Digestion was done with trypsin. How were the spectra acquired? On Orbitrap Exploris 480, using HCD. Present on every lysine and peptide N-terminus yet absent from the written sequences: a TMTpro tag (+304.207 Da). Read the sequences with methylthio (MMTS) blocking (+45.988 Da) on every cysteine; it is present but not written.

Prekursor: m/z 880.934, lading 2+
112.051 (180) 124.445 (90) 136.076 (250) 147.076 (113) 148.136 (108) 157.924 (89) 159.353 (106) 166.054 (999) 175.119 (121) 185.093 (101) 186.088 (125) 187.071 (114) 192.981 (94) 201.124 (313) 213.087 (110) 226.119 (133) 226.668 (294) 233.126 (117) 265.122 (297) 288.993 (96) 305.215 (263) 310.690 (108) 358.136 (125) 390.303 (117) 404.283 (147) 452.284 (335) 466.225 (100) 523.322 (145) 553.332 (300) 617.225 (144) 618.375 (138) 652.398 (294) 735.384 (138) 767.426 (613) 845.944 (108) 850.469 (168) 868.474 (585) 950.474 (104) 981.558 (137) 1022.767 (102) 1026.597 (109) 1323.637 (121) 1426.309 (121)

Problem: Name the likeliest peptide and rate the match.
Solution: FTVDTISAGQGDVM[Oxidation]
Probability: 99%
Could also be: none

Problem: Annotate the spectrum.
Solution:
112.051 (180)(?) 124.445 (90)(?) 136.076 (250)(?) 147.076 (113)(?) 148.136 (108)(?) 157.924 (89)(?) 159.353 (106)(?) 166.054 (999)(y1) 175.119 (121)(?) 185.093 (101)(?) 186.088 (125)(internal-GQ) 187.071 (114)(?) 192.981 (94)(?) 201.124 (313)(y2-CH4SO) 213.087 (110)(?) 226.119 (133)(?) 226.668 (294)(?) 233.126 (117)(?) 265.122 (297)(y2) 288.993 (96)(?) 305.215 (263)(whole tag) 310.690 (108)(?) 358.136 (125)(internal-GQGD) 390.303 (117)(?) 404.283 (147)(?) 452.284 (335)(b1) 466.225 (100)(?) 523.322 (145)(?) 553.332 (300)(b2) 617.225 (144)(?) 618.375 (138)(?) 652.398 (294)(b3) 735.384 (138)(?) 767.426 (613)(b4) 845.944 (108)(?) 850.469 (168)(b5-H2O) 868.474 (585)(b5) 950.474 (104)(?) 981.558 (137)(b6) 1022.767 (102)(?) 1026.597 (109)(?) 1323.637 (121)(?) 1426.309 (121)(?)

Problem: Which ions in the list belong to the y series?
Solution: y1 and y2.

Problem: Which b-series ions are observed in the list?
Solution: b1, b2, b3, b4, b5 and b6.